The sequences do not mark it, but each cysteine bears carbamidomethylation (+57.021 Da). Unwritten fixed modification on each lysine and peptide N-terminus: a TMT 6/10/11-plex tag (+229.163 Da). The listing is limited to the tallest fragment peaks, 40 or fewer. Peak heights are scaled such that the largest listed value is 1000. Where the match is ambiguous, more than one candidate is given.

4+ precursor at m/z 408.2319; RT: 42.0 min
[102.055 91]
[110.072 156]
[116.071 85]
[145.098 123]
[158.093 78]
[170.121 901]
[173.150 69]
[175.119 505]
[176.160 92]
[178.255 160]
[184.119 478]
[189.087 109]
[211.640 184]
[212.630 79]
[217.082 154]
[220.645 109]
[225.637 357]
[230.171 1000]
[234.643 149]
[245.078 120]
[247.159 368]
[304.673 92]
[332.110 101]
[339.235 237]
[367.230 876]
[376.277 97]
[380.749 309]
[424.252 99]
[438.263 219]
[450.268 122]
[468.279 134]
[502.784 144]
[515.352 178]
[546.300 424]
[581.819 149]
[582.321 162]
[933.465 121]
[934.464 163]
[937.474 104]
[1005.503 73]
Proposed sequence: HTASEDEVKR (0.99)
Monoisotopic mass: 1628.8888 Da | Precursor error: +5.9 ppm | Bonds covered: 7 of 9 | From protein: Ribosome-recycling factor (frr, B8FRG2) | Neutral mass: 1628.898 Da | Residues whose order the peaks leave open: E7-K9
Identified fragments:
102.055 → imm. E
110.072 → imm. H
158.093 → y1-NH3
175.119 → y1
184.119 → b1++
189.087 → internal-SE-CO
217.082 → internal-SE
225.637 → b2-H2O++
230.171 → tag ion
234.643 → b2++
245.078 → internal-ED
304.673 → b4-H2O++
332.110 → internal-SED
339.235 → a1
367.230 → b1
380.749 → y4++
438.263 → y5++
450.268 → b2-H2O
468.279 → b2
502.784 → y6++
515.352 → y2-NH3
546.300 → y7++
581.819 → y8++
582.321 → y8++ isotope

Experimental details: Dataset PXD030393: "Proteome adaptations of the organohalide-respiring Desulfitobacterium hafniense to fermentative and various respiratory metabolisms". The specimen is from Desulfitobacterium hafniense DCB-2. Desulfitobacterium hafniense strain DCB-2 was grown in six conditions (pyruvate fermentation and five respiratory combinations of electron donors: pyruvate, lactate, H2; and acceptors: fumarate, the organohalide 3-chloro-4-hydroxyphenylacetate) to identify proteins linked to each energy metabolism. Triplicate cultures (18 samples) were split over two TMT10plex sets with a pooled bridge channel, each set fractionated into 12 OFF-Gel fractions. Sample details: strain: DCB-2; material: cells; extract: OFF-Gel peptide fraction; fraction: 05. The proteins underwent trypsin digestion. Setup: Orbitrap Fusion Lumos, HCD.